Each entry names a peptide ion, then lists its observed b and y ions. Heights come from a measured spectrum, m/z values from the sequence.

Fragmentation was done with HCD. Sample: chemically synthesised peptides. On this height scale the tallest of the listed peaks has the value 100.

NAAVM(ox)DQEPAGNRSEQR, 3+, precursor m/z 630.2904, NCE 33
175.119(20) [y1]  186.087(68) [b2]  257.124(57) [b3]  303.178(15) [y2]
356.193(4) [b4]  423.712(5) [y7^2]  507.757(67) [y9^2]  519.252(4) [y4]
572.279(24) [y10^2]  636.308(100) [y11^2]  693.821(76) [y12^2]  767.339(92) [y13^2]
816.873(45) [y14^2]  852.392(48) [y15^2]

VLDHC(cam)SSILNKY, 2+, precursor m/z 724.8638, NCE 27
182.081(6) [y1]  213.160(10) [b2]  310.176(55) [y2]  328.187(6) [b3]
424.219(35) [y3]  456.716(3) [b8^2]  465.246(16) [b4]  537.303(19) [y4]
561.274(42) [y9^2]  618.788(35) [y10^2]  625.276(23) [b5]  634.327(6) [b11^2]
650.387(3) [y5]  675.330(23) [y11^2]  712.308(16) [b6]  737.419(6) [y6]
799.340(39) [b7]  824.451(16) [y7]  912.424(87) [b8]  984.482(26) [y8]
1025.508(100) [b9]  1121.541(16) [y9]  1139.551(81) [b10]  1236.568(23) [y10]

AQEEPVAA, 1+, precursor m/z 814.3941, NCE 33
161.092(7) [y2]  200.103(60) [b2]  260.160(5) [y3]  329.146(36) [b3]
357.213(100) [y4]  458.188(17) [b4]  555.241(6) [b5]  654.309(9) [b6]
725.346(6) [b7]

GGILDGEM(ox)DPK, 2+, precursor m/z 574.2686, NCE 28
147.113(2) [y1]  228.134(83) [b3]  244.166(49) [y2]  341.218(12) [b4]
359.193(3) [y3]  456.245(6) [b5]  460.705(19) [y8^2]  506.228(8) [y4]
517.247(3) [y9^2]  635.271(5) [y5]  642.309(1) [b7]  692.292(52) [y6]
807.319(100) [y7]  904.372(4) [b9]  920.403(51) [y8]

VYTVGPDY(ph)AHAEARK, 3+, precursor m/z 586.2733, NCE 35
147.113(33) [y1]  263.139(39) [b2]  364.187(10) [b3]  374.251(23) [y3]
503.294(18) [y4]  513.232(22) [y8^2]  574.331(36) [y5]  619.272(42) [y10^2]
647.782(100) [y11^2]  697.317(17) [y12^2]  711.390(22) [y6]  782.427(19) [y7]
1025.456(7) [y8]  1294.558(15) [y11]

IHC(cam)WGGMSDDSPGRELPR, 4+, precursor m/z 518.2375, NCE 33
175.119(6) [y1]  251.150(12) [b2]  272.172(4) [y2]  327.644(1) [b5^2]
356.155(1) [b6^2]  385.256(5) [y3]  411.181(9) [b3]  412.741(12) [y7^2]
456.257(66) [y8^2]  513.770(48) [y9^2]  571.283(32) [y10^2]  614.799(100) [y11^2]
654.282(2) [b5]  680.320(12) [y12^2]  708.830(10) [y13^2]  711.303(26) [b6]
737.341(4) [y14^2]  842.344(3) [b7]  843.343(1) [b15^2]

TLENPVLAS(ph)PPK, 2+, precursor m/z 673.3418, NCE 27
147.113(9) [y1]  215.139(64) [b2]  244.166(6) [y2]  341.218(49) [y3]
344.182(26) [b3]  444.733(37) [y8^2]  458.225(22) [b4]  501.755(8) [y9^2]
508.217(15) [y4]  555.277(4) [b5]  566.276(3) [y10^2]  579.254(14) [y5]
622.818(3) [y11^2]  654.346(5) [b6]  692.338(33) [y6]  888.459(100) [y8]
1002.502(40) [y9]  1131.545(33) [y10]